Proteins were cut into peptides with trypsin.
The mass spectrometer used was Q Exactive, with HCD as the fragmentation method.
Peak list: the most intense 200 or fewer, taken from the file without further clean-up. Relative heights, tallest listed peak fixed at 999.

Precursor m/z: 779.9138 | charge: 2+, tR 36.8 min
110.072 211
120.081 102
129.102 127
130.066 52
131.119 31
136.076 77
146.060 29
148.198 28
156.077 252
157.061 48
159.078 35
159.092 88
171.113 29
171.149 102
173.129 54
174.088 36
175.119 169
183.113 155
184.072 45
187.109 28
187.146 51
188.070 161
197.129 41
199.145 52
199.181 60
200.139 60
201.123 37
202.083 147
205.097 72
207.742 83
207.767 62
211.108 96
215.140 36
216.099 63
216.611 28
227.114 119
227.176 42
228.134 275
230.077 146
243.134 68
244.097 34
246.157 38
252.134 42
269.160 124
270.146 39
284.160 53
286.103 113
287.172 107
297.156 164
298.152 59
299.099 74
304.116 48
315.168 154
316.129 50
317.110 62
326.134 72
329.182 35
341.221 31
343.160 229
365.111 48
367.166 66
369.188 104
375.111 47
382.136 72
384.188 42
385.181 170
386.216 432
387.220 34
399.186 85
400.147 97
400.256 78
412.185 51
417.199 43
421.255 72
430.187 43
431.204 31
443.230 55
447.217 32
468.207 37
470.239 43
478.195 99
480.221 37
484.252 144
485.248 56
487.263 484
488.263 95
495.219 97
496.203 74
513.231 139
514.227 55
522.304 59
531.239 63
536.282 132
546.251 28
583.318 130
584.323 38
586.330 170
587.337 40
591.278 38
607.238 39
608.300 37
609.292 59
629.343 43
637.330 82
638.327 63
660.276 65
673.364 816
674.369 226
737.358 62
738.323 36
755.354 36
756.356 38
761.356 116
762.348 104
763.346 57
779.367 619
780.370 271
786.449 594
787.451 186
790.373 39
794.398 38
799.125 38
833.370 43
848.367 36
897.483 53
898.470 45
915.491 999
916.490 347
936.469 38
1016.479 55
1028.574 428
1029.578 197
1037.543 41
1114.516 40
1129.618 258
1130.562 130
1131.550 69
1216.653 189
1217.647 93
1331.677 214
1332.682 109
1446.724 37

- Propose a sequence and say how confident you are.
  LNDSTIEISVTPNR (very high, 99%)

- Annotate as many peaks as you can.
  175.119 y1, 386.216 y3, 487.263 y4, 586.330 y5, 673.364 y6, 786.449 y7, 915.491 y8, 1028.574 y9, 1129.618 y10, 1216.653 y11, 1331.677 y12, 228.134 b2, 343.160 b3, 430.187 b4, 531.239 b5, 369.188 y3-NH3, 470.239 y4-NH3, 897.483 y8-H2O, 898.470 y8-NH3, 211.108 b2-NH3, 326.134 b3-NH3, 412.185 b4-H2O, 513.231 b5-H2O, 755.354 b7-H2O, 200.139 a2, 315.168 a3, 173.129 int IS-CO, 183.113 int IS-H2O, 187.109 int SV, 187.146 int TI-CO, 197.129 int TI-H2O, 201.123 int IS, 202.083 int ND-CO, 215.140 int TI, 230.077 int ND, 243.134 int IE, 286.103 int DST-H2O, 299.099 int NDS-H2O, 304.116 int DST, 317.110 int NDS, 417.199 int DSTI, 387.220 y3 isotope, 488.263 y4 isotope, 587.337 y5 isotope, 674.369 y6 isotope, 787.451 y7 isotope, 916.490 y8 isotope, 1029.578 y9 isotope, 1217.647 y11 isotope, 1332.682 y12 isotope

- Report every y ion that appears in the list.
  y1, y3, y4, y5, y6, y7, y8, y9, y10, y11 and y12.

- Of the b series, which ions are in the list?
  b2, b3, b4 and b5.

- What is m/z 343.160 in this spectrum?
  The ion at m/z 343.160 is b3, corresponding to the first 3 residues (LND), charge 1+.

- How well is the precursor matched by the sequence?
  The calculated m/z comes out at 779.9072, for an error of +8.5 ppm.